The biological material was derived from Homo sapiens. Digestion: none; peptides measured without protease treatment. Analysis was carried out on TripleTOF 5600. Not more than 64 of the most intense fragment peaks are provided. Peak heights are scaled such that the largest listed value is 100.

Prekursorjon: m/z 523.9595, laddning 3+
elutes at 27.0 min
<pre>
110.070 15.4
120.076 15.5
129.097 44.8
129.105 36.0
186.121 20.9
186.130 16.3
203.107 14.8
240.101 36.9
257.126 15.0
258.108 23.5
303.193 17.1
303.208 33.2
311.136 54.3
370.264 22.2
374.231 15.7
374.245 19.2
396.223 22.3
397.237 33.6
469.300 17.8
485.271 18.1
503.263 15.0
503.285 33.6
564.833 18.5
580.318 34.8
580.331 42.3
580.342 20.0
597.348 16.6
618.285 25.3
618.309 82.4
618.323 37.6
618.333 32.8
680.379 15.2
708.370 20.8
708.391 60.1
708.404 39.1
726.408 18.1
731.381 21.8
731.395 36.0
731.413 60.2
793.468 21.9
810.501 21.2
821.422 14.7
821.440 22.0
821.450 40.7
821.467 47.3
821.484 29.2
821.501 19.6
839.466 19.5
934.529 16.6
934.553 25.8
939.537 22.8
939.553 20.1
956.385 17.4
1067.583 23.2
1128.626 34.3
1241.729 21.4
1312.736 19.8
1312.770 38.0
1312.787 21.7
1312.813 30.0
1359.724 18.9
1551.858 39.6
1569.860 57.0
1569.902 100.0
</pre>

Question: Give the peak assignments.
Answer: y3 +GKV at 303.208; y4 +A at 374.245; y5 +E at 503.285; y6 +D at 618.309; y7 +L at 731.395; y10 +RQI at 1128.626; y10(2+) at 564.833; y11 +I at 1241.729; y12 +A at 1312.770; b2 +EQ at 258.108; b6 at 726.408; b7 +I at 839.466; b9 +LD at 1067.583; y5-H2O at 485.271; b2-H2O at 240.101; b3-H2O at 311.136; b5-H2O at 580.318; b6-H2O at 708.370; b7-H2O at 821.467; b8-H2O at 934.553; prec at 1569.860

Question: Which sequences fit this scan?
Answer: EQAIRQILDEAGKV - firm, 99%

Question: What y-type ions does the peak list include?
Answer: y3, y4, y5, y6, y7, y10, y11 and y12.

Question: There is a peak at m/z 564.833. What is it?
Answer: At m/z 564.833 the ion is y10(2+), which denotes the last 10 residues (RQILDEAGKV), charge 2+.

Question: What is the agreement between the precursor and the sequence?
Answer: Calculation gives m/z 523.9580, hence an error of +2.8 ppm.